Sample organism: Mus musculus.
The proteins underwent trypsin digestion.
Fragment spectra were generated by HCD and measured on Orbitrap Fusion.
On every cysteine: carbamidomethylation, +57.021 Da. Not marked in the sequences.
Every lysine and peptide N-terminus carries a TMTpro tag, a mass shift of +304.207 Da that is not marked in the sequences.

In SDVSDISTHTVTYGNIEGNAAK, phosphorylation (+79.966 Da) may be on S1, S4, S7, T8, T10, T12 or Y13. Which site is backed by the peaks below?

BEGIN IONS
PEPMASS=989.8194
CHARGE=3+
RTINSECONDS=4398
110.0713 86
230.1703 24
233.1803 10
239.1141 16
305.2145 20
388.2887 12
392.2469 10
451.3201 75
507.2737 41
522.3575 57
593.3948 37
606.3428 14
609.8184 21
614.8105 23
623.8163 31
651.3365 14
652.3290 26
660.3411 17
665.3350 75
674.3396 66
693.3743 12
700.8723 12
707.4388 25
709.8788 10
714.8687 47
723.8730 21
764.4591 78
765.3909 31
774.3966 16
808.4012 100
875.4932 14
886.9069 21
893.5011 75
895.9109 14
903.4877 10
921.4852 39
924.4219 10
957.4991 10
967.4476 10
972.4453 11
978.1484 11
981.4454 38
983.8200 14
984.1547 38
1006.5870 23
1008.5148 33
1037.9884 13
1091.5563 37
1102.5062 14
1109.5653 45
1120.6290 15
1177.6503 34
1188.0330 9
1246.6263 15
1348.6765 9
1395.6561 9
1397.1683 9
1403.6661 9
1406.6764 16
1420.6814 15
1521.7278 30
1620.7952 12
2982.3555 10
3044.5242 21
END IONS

The modification must be on Y13, not on T12, to fit b12^2 at 774.3966 and y10 at 1420.6814. ion(s): b10^2 at 674.3396, b11^2 at 723.8730 and y11 at 1521.7278 | fits: Y13 | does not fit: T10. The modification must be on Y13, not on T8, to fit b9^2 at 623.8163, b10^2 at 674.3396 and b8 at 1109.5653. The site is Y13: SDVSDISTHTVTY(+79.97)GNIEGNAAK.

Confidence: near certain
Fragment annotation: 451.3201 y1, 522.3575 y2, 593.3948 y3, 707.4388 y4, 764.4591 y5, 893.5011 y6, 1006.5870 y7, 1120.6290 y8, 1177.6503 y9, 1420.6814 y10, 1521.7278 y11, 1620.7952 y12, 392.2469 b1, 507.2737 b2, 606.3428 b3, 693.3743 b4, 808.4012 b5, 921.4852 b6, 1008.5148 b7, 1109.5653 b8, 1246.6263 b9, 623.8163 b9^2, 674.3396 b10^2, 723.8730 b11^2, 774.3966 b12^2, 895.9109 b13^2, 924.4219 b14^2, 981.4454 b15^2, 1037.9884 b16^2, 1102.5062 b17^2, 1188.0330 b19^2, 875.4932 y6-H2O, 1403.6661 y10-NH3, 1091.5563 b8-H2O, 614.8105 b9-H2O^2, 665.3350 b10-H2O^2, 714.8687 b11-H2O^2, 765.3909 b12-H2O^2, 886.9069 b13-H2O^2, 972.4453 b15-H2O^2, 983.8200 precursor-H2O^3, 984.1547 precursor-NH3^3, 239.1141 TH internal, 110.0713 imm. H, 305.2145 intact tag